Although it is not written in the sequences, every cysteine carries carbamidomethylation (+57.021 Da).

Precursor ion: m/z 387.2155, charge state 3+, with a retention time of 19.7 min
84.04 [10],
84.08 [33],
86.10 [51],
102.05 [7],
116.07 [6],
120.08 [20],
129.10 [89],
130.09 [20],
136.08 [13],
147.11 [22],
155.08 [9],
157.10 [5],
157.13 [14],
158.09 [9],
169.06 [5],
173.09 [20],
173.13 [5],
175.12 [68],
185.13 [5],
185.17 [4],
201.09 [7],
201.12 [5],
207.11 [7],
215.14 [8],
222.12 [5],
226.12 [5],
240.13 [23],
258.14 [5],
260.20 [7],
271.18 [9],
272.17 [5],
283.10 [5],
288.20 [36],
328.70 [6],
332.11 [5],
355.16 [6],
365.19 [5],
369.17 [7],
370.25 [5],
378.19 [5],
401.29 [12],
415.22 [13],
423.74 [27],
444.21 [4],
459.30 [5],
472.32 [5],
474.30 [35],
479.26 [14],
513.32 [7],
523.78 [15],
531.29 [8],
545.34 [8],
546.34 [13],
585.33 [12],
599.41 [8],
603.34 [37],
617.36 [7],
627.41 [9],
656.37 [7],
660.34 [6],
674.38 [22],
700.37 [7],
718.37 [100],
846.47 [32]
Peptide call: LAEKDESVLR (0.99)
Modifications: none; Chemical formula: C49H86N14O18; Precursor mass error: +0.2 ppm; Cleavages seen: 8 of 9; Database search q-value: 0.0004; Measured neutral mass: 1158.625 Da; Order not shown by the fragments: S7-V8
What each peak is: 175.12 = y1, 288.20 = y2, 474.30 = y4, 603.34 = y5, 718.37 = y6, 846.47 = y7, 423.74 = y7++, 523.78 = y9++, 185.13 = b2, 158.09 = y1-NH3, 271.18 = y2-NH3, 370.25 = y3-NH3, 585.33 = y5-H2O, 700.37 = y6-H2O, 415.22 = y7-NH3++, 479.26 = y8-H2O++, 157.13 = a2, 173.09 = int(AE-CO), 201.09 = int(AE), 240.13 = int(EK-H2O), 258.14 = int(EK), 332.11 = int(DES), 444.21 = int(AEKD), 84.04 = immonium E-H2O, 84.08 = immonium K-NH3, 86.10 = immonium L/I, 102.05 = immonium E

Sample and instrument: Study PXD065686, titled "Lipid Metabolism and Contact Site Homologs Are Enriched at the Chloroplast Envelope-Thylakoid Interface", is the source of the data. Derived from Lathyrus oleraceus. Recorded for this sample: material: chloroplast membrane fraction; extract: sucrose gradient membrane fraction, in-gel tryptic digest. Proteins were cut into peptides with trypsin. Analysis was carried out on Orbitrap Eclipse.